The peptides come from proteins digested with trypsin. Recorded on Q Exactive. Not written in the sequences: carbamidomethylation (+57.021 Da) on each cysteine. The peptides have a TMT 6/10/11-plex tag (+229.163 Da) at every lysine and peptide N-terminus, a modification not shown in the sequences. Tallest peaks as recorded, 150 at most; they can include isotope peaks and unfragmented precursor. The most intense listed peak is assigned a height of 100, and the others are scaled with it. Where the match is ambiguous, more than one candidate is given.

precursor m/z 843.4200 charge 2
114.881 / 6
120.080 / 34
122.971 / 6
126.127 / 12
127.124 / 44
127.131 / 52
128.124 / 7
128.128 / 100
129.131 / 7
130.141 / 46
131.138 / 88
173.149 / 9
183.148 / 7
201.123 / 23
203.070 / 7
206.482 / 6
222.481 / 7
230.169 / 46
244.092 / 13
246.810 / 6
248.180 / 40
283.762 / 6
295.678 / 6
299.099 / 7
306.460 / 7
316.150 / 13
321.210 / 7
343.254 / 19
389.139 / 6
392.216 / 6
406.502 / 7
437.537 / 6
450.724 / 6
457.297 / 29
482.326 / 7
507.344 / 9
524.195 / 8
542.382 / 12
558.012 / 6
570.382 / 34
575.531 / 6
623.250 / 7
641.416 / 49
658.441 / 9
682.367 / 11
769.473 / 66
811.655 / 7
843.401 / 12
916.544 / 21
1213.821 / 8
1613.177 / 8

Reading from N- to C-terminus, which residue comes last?
S, serine.

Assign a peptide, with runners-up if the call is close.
{"LNLAQFLNEDLS[Phospho]": "confident"}

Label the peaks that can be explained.
299.099: y(2)
343.254: b(1)
457.297: b(2)
570.382: b(3)
641.416: b(4)
769.473: b(5)
916.544: b(6)
201.123: y(2)-98
316.150: y(3)-98
542.382: a(3)
244.092: internal NE
120.080: immonium F
230.169: whole tag
126.127: reporter ion
127.124: reporter ion
127.131: reporter ion
128.124: reporter ion
128.128: reporter ion
129.131: reporter ion
130.141: reporter ion
131.138: reporter ion

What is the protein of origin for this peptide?
Condensin complex subunit 3 (NCAPG, Q9BPX3), residues 1004 to 1015.